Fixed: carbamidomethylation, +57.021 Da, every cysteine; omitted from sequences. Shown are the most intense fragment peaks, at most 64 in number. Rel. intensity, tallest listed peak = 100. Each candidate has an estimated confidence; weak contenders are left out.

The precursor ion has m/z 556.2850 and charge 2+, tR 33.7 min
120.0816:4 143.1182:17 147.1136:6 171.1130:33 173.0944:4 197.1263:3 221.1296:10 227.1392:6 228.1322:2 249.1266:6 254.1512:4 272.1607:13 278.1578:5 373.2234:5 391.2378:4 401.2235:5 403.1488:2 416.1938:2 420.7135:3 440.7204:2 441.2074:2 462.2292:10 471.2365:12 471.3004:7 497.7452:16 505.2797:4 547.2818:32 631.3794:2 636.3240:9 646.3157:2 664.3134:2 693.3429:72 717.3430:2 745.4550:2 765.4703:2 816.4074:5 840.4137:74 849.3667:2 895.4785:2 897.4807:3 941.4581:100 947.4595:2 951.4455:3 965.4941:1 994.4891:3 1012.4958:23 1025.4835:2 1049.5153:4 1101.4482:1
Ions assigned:
147.11 → y1+
278.16 → y2+
391.24 → y3+
505.28 → y4+
636.32 → y5+
693.34 → y6+
840.41 → y7+
420.71 → y7++
941.46 → y8+
471.24 → y8++
1012.50 → y9+
171.11 → b2+
272.16 → b3+
462.23 → y8-H2O++
994.49 → y9-H2O+
497.75 → y9-H2O++
254.15 → b3-H2O+
401.22 → b4-H2O+
816.41 → b8-H2O+
947.46 → b9-H2O+
143.12 → a2+
547.28 → prec-H2O++
228.13 → NL internal
416.19 → GMNL internal
120.08 → imm F
Rank 1: VATFGMNLMK
Certainty: 99%
Modifications: none
Elemental formula: C49H82N12O13S2
Cleavages seen: 9 of 9
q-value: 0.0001
Taxon: Actinidia chinensis
Order not shown by the fragments: none

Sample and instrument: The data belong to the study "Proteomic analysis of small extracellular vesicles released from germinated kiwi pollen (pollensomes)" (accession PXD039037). The sample derives from Actinidia chinensis. Sample details: material: extracellular vesicles from pollen; treatment: germinated pollen; medium: germination medium (10% sucrose, boric acid, calcium nitrate). Digested with trypsin. Data were collected on TripleTOF 6600.